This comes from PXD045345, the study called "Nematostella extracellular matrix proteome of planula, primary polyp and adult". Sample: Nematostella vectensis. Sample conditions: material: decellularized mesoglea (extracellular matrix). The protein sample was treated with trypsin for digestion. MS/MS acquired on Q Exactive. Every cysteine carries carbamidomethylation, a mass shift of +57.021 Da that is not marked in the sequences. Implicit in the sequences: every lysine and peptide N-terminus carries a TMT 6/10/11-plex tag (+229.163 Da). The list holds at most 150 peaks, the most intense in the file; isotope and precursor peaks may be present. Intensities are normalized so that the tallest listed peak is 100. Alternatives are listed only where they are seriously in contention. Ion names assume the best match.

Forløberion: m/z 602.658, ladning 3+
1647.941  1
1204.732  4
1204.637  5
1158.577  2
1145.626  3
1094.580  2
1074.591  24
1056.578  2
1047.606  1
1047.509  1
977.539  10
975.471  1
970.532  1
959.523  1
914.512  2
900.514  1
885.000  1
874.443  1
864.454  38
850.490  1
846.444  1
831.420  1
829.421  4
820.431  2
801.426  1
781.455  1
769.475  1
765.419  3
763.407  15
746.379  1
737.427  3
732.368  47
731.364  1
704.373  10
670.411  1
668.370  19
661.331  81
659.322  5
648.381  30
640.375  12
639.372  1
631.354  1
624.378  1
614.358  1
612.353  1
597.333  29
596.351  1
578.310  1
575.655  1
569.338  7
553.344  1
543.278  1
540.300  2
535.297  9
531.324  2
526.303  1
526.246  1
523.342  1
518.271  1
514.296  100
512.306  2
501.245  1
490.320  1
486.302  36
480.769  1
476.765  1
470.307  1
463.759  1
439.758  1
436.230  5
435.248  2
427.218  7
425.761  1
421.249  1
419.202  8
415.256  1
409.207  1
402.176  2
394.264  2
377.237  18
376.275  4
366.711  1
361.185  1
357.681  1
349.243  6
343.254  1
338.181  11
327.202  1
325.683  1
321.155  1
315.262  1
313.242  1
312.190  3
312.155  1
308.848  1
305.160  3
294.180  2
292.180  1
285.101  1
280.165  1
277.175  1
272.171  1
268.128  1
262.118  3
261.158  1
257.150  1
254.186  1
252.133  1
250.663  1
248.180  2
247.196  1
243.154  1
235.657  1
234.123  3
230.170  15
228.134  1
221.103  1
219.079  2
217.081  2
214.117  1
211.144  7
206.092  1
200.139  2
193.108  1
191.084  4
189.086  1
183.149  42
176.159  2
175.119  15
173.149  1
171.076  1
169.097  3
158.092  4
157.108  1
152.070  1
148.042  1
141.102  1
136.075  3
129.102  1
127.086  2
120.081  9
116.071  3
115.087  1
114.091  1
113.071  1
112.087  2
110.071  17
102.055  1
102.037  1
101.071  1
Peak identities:
175.12  y1+ +R
436.23  y3+ +NF
535.30  y4+ +V
648.38  y5+ +L
763.41  y6+ +D
864.45  y7+ +T
977.54  y8+ +I
1074.59  y9+ +P
1145.63  y10+ +A
377.24  b1+ +F
514.30  b2+ +H
661.33  b3+ +M(ox)
732.37  b4+ +A
829.42  b5+ +P
1158.58  b8+ +ITD
157.11  y1-H2O+
158.09  y1-NH3+
305.16  y2-NH3+
419.20  y3-NH3+
518.27  y4-NH3+
631.35  y5-NH3+
746.38  y6-NH3+
846.44  y7-H2O+
959.52  y8-H2O+
1056.58  y9-H2O+
597.33  b3-CH4SO+
668.37  b4-CH4SO+
357.68  b4-H2O++
765.42  b5-CH4SO+
1094.58  b8-CH4SO+
349.24  a1+
486.30  a2+
704.37  a4+
801.43  a5+
141.10  int(AP-CO)
169.10  int(AP)
183.15  int(PI-CO)
189.09  int(TD-CO)
191.08  int(M(ox)A-CO)
211.14  int(PI)
214.12  int(VN)
217.08  int(TD)
219.08  int(M(ox)A)
234.12  int(NF-CO)
262.12  int(NF)
285.10  int(HM(ox))
294.18  int(PIT-H2O)
312.19  int(PIT)
327.20  int(LVN)
361.19  int(VNF)
427.22  int(PITD)
540.30  int(PITDL)
639.37  int(PITDLV)
110.07  imm. H
112.09  imm. R-NH3
120.08  imm. F
230.17  cleaved tag
First choice: FHM(ox)APITDLVNFR
Conf.: near certain
Modifications: oxidation on M3 | Chemical formula: C80[13C]4H129N20[15N]O21S | Monoisotopic mass: 1804.9497 Da | Backbone bonds with an ion: 11 of 12 | Protein match: MACPF domain-containing protein (NEMVEDRAFT_v1g196264, A7RF42) | Protein positions: 329-341 | Organism: Nematostella vectensis | Observed mass: 1804.952 Da | Order not shown by the fragments: N11-F12